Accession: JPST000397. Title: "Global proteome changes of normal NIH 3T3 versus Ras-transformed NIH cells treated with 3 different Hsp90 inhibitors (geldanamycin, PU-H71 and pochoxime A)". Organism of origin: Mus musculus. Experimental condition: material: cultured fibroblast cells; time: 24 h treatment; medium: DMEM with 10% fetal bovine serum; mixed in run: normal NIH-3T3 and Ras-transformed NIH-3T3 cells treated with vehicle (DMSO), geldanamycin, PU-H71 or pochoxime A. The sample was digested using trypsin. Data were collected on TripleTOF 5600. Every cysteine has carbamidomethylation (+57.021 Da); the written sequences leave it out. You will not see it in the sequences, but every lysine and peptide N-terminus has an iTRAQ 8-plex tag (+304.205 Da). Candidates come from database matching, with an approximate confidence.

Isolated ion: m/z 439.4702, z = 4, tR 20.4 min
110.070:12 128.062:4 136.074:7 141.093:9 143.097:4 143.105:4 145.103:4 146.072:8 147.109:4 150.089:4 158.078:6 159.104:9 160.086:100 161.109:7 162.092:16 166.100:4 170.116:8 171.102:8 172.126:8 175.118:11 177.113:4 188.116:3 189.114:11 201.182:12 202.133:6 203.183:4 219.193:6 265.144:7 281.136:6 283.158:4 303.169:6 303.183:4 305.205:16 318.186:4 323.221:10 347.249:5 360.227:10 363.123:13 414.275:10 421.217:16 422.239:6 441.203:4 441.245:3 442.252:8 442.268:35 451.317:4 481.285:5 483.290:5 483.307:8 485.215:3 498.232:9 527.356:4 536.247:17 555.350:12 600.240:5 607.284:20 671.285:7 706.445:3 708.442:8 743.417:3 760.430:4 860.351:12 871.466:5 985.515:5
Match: HIMGQNVADYM[+15.9949]R
ID confidence: 0.99
Not ruled out: n/a
Modifications: oxidation on M11 | Theoretical neutral mass: 1753.8547 Da | Precursor mass error: -1.7 ppm | Explained intensity: 26% | Taxon: Mus musculus | Observed mass: 1753.852 Da | Order not shown by the fragments: M3-G4, Y10-M11
Identified fragments:
- y1 +R, 175.118
- y3 +YM[+15.9949], 485.215
- y4 +D, 600.240
- y5 +A, 671.285
- b1 +H, 442.268
- b2 +I, 555.350
- b4 +MG, 743.417
- b5 +Q, 871.466
- b6 +N, 985.515
- y3-64, 421.217
- y4-64, 536.247
- a1, 414.275
- a2, 527.356
- H immonium, 110.070
- Y immonium, 136.074